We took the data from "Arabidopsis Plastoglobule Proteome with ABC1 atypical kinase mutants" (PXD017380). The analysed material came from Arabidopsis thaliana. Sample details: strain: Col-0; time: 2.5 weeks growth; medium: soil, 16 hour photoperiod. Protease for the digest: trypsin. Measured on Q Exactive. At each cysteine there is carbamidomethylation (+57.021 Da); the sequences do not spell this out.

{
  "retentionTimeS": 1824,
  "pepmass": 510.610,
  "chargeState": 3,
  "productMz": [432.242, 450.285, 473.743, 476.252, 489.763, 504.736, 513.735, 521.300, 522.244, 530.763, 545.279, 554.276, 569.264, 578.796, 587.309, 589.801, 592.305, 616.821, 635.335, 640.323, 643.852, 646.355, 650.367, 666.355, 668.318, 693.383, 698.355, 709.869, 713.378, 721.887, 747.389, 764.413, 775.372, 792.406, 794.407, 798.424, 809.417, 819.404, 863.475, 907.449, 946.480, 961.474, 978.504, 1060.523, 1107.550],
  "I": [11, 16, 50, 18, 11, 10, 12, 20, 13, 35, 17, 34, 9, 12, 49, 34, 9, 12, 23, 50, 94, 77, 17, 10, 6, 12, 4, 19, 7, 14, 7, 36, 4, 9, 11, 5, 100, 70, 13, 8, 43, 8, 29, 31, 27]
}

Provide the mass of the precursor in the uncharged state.
M = (m/z − 1.00728) × 3 = 1528.808 Da.

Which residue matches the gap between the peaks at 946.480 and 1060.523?
A residue mass of 114.043, that of asparagine (N), matches the observed gap of 114.043.

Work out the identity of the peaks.
476.252,y4
646.355,y6 +GL
809.417,y7 +Y
946.480,y8 +H
473.743,y8(2+)
1060.523,y9 +N
530.763,y9(2+)
587.309,y10(2+) +L
643.852,y11(2+) +L
693.383,y12(2+) +V
721.887,y13(2+) +G
522.244,y9-NH3(2+)
578.796,y10-NH3(2+)
635.335,y11-NH3(2+)
713.378,y13-NH3(2+)

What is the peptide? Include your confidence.
SGVLLNHYGLTEAR
Confidence: 0.99

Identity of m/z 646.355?
m/z 646.355 is identified as y6, representing the last 6 residues (GLTEAR), charge 1+.

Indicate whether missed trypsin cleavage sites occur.
There are none.

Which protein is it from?
Citrate synthase 4, mitochondrial (CSY4, P20115), residues 412 to 425; the same sequence is also encoded elsewhere (other genes: 2).